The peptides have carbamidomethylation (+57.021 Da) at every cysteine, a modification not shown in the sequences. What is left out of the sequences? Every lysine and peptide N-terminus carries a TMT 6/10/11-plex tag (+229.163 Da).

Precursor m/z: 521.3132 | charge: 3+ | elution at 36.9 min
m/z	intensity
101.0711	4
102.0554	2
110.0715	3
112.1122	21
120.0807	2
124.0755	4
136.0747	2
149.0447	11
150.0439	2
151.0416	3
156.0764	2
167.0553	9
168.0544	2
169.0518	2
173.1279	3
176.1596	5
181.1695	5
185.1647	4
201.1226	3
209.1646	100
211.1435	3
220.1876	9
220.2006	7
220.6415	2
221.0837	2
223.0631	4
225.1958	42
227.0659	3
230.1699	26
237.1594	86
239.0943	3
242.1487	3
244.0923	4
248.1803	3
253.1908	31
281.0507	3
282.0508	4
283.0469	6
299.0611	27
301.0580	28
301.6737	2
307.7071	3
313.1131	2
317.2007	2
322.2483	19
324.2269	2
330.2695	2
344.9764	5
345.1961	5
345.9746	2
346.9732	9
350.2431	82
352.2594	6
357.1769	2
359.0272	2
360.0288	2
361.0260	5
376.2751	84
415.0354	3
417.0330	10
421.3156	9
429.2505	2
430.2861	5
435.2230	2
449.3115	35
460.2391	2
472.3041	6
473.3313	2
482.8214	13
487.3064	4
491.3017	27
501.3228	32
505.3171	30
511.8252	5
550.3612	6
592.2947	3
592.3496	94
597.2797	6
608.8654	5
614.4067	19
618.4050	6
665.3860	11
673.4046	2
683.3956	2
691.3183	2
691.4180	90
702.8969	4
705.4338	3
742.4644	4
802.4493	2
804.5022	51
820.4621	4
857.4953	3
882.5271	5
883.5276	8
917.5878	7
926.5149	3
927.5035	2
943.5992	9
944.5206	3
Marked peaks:
- 376.2751: y1 +K
- 505.3171: y2 +E
- 618.4050: y3 +L
- 705.4338: y4 +S
- 820.4621: y5 +D
- 317.2007: b1 +S
- 430.2861: b2 +L
- 501.3228: b3 +A
- 614.4067: b4 +L
- 742.4644: b5 +Q
- 857.4953: b6 +D
- 944.5206: b7 +S
- 487.3064: y2-H2O
- 802.4493: y5-H2O
- 926.5149: b7-H2O
- 927.5035: b7-NH3
- 473.3313: a3
- 101.0711: Q immonium
- 102.0554: E immonium
- 230.1699: whole tag
Call: SLALQDSLEK (very high, 99%)
Modified residues: only the fixed ones | Formula: C63[13C]8H122N14[15N]2O22 | Calculated mass: 1560.9129 Da | Error: +3.1 ppm | Matched intensity: 19% | Measured neutral mass: 1560.918 Da

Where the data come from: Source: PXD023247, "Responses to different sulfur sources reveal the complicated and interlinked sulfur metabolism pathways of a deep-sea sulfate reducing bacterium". This sample is of Oceanidesulfovibrio marinus origin. Recorded for this sample: run type: fraction series; strain: CS1; material: cells. The peptides result from digestion with trypsin. Instrument: Q Exactive Plus; fragmentation: HCD.